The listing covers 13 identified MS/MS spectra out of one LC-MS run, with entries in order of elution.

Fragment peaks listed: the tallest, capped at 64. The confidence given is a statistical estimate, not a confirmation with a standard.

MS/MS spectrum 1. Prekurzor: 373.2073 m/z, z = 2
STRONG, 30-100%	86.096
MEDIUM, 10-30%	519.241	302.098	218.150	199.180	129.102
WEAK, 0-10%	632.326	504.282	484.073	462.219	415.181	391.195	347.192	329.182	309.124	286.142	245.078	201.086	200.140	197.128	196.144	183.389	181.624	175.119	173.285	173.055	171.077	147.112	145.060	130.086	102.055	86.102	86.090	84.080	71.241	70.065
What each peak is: y1 (147.112), y2 (218.150), y3 (347.192), y4 (462.219), y5 (519.241), y6 (632.326), y1-H2O (129.102), y1-NH3 (130.086), y2-H2O (200.140), y3-H2O (329.182), a2 (199.180), int(GD-CO) (145.060), int(GD) (173.055), int(EA) (201.086), int(DE) (245.078), int(GDE) (302.098), int(LGDE) (415.181), immonium K-NH3 (84.080), immonium L/I (86.096), immonium E (102.055)
Peptide call: LLGDEAK (almost certain)

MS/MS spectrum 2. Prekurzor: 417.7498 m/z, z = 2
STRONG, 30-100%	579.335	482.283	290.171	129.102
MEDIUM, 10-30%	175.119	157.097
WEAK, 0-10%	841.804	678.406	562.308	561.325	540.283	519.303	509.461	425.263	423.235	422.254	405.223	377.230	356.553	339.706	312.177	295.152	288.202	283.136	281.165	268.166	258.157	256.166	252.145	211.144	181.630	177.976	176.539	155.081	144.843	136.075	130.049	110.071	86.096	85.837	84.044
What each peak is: y1 (175.119), y2 (312.177), y3 (425.263), y4 (482.283), y5 (579.335), y5++ (290.171), y6 (678.406), y6++ (339.706), b2 (157.097), b3 (256.166), y2-NH3 (295.152), y5-NH3 (562.308), a2 (129.102), int(PG) (155.081), int(PGL) (268.166), int(PGLH) (405.223), immonium L/I (86.096), immonium H (110.071)
Peptide call: GVVPGLHR (almost certain)

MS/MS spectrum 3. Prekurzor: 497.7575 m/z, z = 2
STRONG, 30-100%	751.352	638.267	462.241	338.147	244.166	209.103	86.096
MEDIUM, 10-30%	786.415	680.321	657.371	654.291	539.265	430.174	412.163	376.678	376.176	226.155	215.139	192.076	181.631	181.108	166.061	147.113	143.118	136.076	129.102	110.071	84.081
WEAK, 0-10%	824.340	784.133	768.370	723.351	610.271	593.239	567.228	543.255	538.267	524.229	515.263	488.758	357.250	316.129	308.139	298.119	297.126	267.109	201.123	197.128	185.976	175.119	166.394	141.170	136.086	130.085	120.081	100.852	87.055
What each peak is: y1 (147.113), y2 (244.166), y3 (357.250), y5 (657.371), y6 (786.415), y7++ (462.241), b2 (209.103), b3 (338.147), b4 (524.229), b5 (638.267), b6 (751.352), b6++ (376.176), y1-H2O (129.102), y1-NH3 (130.085), y2-H2O (226.155), a2 (181.108), a5 (610.271), p-H2O++ (488.758), int(HE) (267.109), int(EW-H2O) (298.119), int(EW) (316.129), int(EWN-H2O) (412.163), int(EWN) (430.174), int(EWNI) (543.255), int(HEWN) (567.228), immonium K-NH3 (84.081), immonium L/I (86.096), immonium N (87.055), immonium H (110.071)
Peptide call: AHEWNIPK (almost certain)

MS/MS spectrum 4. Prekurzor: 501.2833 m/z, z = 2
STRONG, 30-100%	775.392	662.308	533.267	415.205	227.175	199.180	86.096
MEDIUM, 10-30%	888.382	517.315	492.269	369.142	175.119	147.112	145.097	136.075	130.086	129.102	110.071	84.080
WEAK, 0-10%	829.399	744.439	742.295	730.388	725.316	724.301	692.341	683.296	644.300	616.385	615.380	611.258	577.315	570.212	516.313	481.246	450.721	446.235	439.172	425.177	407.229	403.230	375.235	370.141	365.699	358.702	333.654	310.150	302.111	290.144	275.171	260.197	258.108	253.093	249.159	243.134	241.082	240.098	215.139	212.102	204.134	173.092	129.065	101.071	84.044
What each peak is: y1 (147.112), y2 (204.134), y3 (275.171), y5 (446.235), y6 (533.267), y7 (662.308), y8 (775.392), b2 (227.175), y1-H2O (129.102), y1-NH3 (130.086), y7-H2O (644.300), a2 (199.180), int(AG-CO) (101.071), int(AG) (129.065), int(LE-CO) (215.139), int(LE) (243.134), immonium E-H2O (84.044), immonium K-NH3 (84.080), immonium L/I (86.096)
Peptide call: LLLESGNAGK (almost certain)

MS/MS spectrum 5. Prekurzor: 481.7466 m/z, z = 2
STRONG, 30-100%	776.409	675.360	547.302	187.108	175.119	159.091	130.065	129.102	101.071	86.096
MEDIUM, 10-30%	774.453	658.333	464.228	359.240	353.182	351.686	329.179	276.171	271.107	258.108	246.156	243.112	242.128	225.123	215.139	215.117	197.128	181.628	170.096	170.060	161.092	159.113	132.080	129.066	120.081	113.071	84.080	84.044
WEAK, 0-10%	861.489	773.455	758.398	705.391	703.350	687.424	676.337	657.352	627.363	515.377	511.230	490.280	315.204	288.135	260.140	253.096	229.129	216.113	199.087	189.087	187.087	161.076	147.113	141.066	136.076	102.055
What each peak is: y1 (175.119), y2 (246.156), y3 (359.240), y4 (490.280), y5 (547.302), y6 (675.360), y7 (776.409), b2 (288.135), y2-NH3 (229.129), y6-NH3 (658.333), y7-H2O (758.398), a2 (260.140), immonium Q-NH3 (84.044), immonium L/I (86.096), immonium Q (101.071), immonium W (159.091)
Peptide call: WTQGMIAR (almost certain)

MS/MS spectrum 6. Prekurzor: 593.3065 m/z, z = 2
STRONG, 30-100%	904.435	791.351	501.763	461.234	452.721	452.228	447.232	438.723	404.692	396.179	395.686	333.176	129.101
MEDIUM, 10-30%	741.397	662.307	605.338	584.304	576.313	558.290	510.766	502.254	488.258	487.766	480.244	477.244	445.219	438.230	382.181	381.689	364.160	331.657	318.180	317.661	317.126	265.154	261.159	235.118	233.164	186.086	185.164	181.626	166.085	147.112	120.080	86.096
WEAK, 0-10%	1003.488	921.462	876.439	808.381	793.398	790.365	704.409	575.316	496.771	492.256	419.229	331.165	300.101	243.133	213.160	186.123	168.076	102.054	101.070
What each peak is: y1 (166.085), y2 (265.154), y6 (741.397), b2 (186.086), b3 (317.126), b4 (445.219), b7 (808.381), b7++ (404.692), b8 (921.462), b8++ (461.234), b9++ (510.766), y8-NH3++ (492.256), b2-H2O (168.076), b3-NH3 (300.101), b6-NH3 (662.307), b6-H2O++ (331.165), b6-NH3++ (331.657), b7-H2O (790.365), b7-NH3 (791.351), b7-H2O++ (395.686), b7-NH3++ (396.179), b8-NH3 (904.435), b8-H2O++ (452.228), b8-NH3++ (452.721), b9-NH3 (1003.488), b9-H2O++ (501.763), b9-NH3++ (502.254), a1 (101.070), p-H2O++ (584.304), int(LV-CO) (185.164), int(LV) (213.160), int(PH) (235.118), int(EL) (243.133), int(PHE) (364.160), int(PHEL) (477.244), int(PHELV) (576.313), immonium L/I (86.096), immonium E (102.054), immonium F (120.080)
Peptide call: QGMKPHELVF (almost certain)

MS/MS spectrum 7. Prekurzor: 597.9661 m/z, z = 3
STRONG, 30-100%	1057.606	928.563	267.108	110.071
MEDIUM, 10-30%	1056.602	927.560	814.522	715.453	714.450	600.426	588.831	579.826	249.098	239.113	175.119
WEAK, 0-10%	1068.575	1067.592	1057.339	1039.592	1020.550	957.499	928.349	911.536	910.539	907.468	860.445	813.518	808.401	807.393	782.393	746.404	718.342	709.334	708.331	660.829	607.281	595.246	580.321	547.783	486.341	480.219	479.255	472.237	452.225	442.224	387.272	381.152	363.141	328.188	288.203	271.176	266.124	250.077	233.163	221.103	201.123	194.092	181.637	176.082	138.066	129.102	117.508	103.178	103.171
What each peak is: y1 (175.119), y2 (288.203), y6 (746.404), y7 (860.445), y8 (957.499), y8++ (479.255), y9++ (547.783), y11++ (660.829), y12++ (718.342), y13++ (782.393), b4 (472.237), y2-NH3 (271.176), y12-H2O++ (709.334), a2 (201.123), immonium H (110.071)
Peptide call: DIKDPEHPNTLEDLR (almost certain)

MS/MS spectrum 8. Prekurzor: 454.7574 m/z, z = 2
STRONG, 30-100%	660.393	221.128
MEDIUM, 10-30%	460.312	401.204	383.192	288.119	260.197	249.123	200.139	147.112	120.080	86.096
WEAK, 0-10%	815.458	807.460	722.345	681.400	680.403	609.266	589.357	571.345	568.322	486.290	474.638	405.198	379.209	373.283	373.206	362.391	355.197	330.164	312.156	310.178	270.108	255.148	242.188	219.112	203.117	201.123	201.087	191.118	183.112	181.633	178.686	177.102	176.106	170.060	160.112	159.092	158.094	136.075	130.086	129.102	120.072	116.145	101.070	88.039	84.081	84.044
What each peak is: y1 (147.112), y2 (260.197), y3 (373.283), y4 (460.312), y5 (589.357), y6 (660.393), y7 (807.460), b2 (249.123), y1-H2O (129.102), y1-NH3 (130.086), y2-H2O (242.188), y5-H2O (571.345), a2 (221.128), int(SL-H2O) (183.112), int(FA-CO) (191.118), int(AE) (201.087), int(SL) (201.123), int(FA) (219.112), int(AES-H2O) (270.108), int(AES) (288.119), int(ESL-H2O) (312.156), int(ESL) (330.164), int(AESL) (401.204), immonium E-H2O (84.044), immonium K-NH3 (84.081), immonium L/I (86.096), immonium F (120.080)
Peptide call: TFAESLIK (almost certain)

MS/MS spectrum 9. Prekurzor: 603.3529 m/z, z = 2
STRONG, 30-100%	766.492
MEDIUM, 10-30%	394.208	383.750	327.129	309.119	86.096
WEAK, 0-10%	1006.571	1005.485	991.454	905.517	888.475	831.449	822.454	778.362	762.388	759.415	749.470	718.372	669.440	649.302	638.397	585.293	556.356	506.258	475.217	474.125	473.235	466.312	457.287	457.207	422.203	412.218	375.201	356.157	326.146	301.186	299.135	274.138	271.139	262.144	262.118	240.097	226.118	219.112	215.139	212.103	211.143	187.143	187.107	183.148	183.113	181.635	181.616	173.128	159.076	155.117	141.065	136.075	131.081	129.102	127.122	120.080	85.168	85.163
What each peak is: y3 (301.186), y4 (457.287), y5 (556.356), y6 (669.440), y7 (766.492), y7++ (383.750), b3 (240.097), b4 (327.129), b9 (905.517), y1-H2O (129.102), y2-NH3 (187.107), y7-NH3 (749.470), b4-H2O (309.119), b5-H2O (422.203), a2 (141.065), a3 (212.103), a4 (299.135), int(AS-CO) (131.081), int(AS) (159.076), int(IP-CO) (183.148), int(IP) (211.143), int(PLVR) (466.312), immonium L/I (86.096)
Peptide call: [Gln->pyro-Glu]-QGASIPLVRPGK (almost certain)

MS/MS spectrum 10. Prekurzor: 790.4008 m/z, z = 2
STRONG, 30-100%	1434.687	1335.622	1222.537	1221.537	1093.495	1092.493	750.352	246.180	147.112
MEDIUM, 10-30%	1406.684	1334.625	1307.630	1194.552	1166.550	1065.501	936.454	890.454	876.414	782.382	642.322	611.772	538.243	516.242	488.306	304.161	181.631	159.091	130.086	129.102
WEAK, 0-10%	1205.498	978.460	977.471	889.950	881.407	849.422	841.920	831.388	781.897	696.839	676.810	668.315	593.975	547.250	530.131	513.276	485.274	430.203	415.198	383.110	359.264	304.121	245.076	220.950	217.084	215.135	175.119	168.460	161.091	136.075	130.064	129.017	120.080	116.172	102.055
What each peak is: y1 (147.112), y2 (246.180), y3 (359.264), y4 (488.306), b4 (513.276), b5 (642.322), b7 (876.414), b8 (977.471), b9 (1092.493), b10 (1221.537), b11 (1334.625), y1-H2O (129.102), y1-NH3 (130.086), b7-NH3++ (430.203), b9-NH3++ (538.243), p-NH3++ (781.897), immonium E (102.055), immonium F (120.080)
Peptide call: RENLEFSTDELVK (almost certain)

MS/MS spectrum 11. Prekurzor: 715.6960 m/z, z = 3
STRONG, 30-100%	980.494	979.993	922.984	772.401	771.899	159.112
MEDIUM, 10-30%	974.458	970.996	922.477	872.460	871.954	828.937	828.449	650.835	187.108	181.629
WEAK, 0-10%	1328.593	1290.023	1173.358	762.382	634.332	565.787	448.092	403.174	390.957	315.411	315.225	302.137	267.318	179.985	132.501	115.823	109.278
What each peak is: y7 (762.382), y9 (974.458), y10++ (565.787), y12++ (650.835), y14++ (771.899), y15++ (828.449), y16++ (871.954), y17++ (922.477), y18++ (979.993), b2 (187.108), b3 (302.137), y18-H2O++ (970.996), a2 (159.112), y14++ iso1 (772.401), y16++ iso1 (872.460), y17++ iso1 (922.984), y18++ iso1 (980.494)
Peptide call: SVDTSLLEGLRPDSTEAQAR (highly likely)

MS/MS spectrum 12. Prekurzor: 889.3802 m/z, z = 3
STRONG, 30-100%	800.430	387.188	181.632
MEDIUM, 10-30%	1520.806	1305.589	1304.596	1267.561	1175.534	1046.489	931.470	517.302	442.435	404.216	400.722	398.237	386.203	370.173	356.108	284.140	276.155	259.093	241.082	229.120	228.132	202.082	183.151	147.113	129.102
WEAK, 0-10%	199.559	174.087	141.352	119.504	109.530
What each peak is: y1 (147.113), y2 (276.155), y3 (404.216), y4 (517.302), y6 (800.430), y6++ (400.722), y7 (931.470), y8 (1046.489), y9 (1175.534), y10 (1304.596), b2 (202.082), y1-H2O (129.102), y3-H2O (386.203), y3-NH3 (387.188), y21-H2O++ (1267.561), b4-H2O (370.173), a2 (174.087), int(VE) (229.120), int(EE-H2O) (241.082), int(EE) (259.093), int(PW) (284.140), y10 iso1 (1305.589)
Peptide call: NSSVEEETEEEVEEDMPWIQEK (highly likely)

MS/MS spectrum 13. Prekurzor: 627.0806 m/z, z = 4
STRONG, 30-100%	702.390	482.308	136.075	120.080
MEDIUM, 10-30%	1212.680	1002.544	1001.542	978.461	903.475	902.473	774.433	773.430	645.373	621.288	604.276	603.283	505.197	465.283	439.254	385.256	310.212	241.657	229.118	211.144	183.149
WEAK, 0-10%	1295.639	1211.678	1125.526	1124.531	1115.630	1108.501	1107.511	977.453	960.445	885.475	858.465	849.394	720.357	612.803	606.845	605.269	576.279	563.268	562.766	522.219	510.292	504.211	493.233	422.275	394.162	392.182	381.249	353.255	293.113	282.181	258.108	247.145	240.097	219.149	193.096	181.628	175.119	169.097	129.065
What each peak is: y1 (175.119), y3 (385.256), y4 (482.308), y4++ (241.657), y5 (645.373), y6 (702.390), y7 (773.430), y8 (902.473), y9 (1001.542), y11 (1211.678), b4 (522.219), b5 (621.288), b6 (720.357), b7 (849.394), b8 (977.453), b9 (1124.531), y4-NH3 (465.283), b4-H2O (504.211), b4-NH3 (505.197), b5-H2O (603.283), int(AG) (129.065), int(AP) (169.097), int(PL-CO) (183.149), int(PL) (211.144), int(FV-CO) (219.149), int(EV) (229.118), int(EQ-H2O) (240.097), int(FV) (247.145), int(EQ) (258.108), int(APL) (282.181), int(YE) (293.113), int(PLV) (310.212), int(VAPL) (381.249), int(YEV) (392.182), int(TYE) (394.162), int(PLVE) (439.254), int(TYEV) (493.233), int(PLVEA) (510.292), immonium F (120.080), immonium Y (136.075), y8 iso1 (903.475), b8 iso1 (978.461), y9 iso1 (1002.544), b9 iso1 (1125.526)
Peptide call: QTYEVVEQFVAPLVEAGYPPLR (almost certain)

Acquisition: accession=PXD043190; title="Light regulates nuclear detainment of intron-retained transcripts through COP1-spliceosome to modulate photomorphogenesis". Sampled organism(s): Arabidopsis thaliana. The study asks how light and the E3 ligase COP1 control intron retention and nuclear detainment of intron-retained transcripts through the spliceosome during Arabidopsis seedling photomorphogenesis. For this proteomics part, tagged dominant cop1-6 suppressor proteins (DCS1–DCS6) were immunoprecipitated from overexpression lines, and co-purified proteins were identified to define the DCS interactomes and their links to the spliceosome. Recorded for this sample: genotype: DCS2 overexpression (YFP tag); treatment: immunoprecipitation bait DCS2 (YFP tag). The peptides come from proteins digested with trypsin. Spectra were recorded on Orbitrap Fusion using HCD fragmentation.